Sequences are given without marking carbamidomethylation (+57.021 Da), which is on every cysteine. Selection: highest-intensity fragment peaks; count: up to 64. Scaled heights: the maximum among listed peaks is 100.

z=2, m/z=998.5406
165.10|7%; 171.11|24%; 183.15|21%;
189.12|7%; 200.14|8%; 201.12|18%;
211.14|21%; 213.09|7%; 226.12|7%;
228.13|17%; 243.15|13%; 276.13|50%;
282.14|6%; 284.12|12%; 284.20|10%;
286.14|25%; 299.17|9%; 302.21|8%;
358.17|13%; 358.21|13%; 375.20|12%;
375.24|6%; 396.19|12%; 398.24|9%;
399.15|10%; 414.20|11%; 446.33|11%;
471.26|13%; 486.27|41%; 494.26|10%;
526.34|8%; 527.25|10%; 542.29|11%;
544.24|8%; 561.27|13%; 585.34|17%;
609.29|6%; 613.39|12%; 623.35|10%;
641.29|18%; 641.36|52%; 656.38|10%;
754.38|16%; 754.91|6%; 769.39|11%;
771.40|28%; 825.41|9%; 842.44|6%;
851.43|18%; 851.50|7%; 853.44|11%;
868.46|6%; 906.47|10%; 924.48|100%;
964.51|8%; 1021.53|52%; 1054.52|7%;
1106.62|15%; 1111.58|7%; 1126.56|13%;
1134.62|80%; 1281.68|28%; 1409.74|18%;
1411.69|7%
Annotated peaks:
- 189.12: y(2)
- 302.21: y(3)
- 171.11: b(2)
- 284.20: b(3)
- 398.24: b(4)
- 526.34: b(5)
- 641.36: b(6)
- 853.44: b(8)
- 924.48: b(9)
- 1021.53: b(10)
- 1134.62: b(11)
- 1281.68: b(12)
- 1409.74: b(13)
- 754.91: b(14)++
- 623.35: b(6)-H2O
- 906.47: b(9)-H2O
- 1106.62: a(11)
- 183.15: internal PI-CO
- 200.14: internal IN-CO
- 211.14: internal PI
- 213.09: internal DP
- 228.13: internal IN
- 243.15: internal NK
- 276.13: internal FQ
- 284.12: internal PDA
- 286.14: internal VAD
- 299.17: internal AIN
- 358.17: internal NKD
- 358.21: internal PIF
- 375.20: internal FQV
- 399.15: internal DPDA
- 414.20: internal QVAD
- 471.26: internal INKD
- 486.27: internal PIFQ
- 494.26: internal PDAPI
- 585.34: internal PIFQV
- 656.38: internal PIFQVA
Top candidate: VAINKDPDAPIFQVADIGL (99%)
Modified residues: none
Formula: C91H146N22O28
Theoretical neutral mass: 1995.0677 Da
Mass error: -0.5 ppm
Explained intensity: 73%
Cleavages seen: 14 of 18
Protein: Probable electron transfer flavoprotein subunit alpha, mitochondrial (F27D4.1, Q93615)
Position in protein: 298-316
Species: Caenorhabditis elegans
Measured neutral mass: 1995.067 Da

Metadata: Organism of origin: Caenorhabditis elegans. The proteins underwent chymotrypsin digestion.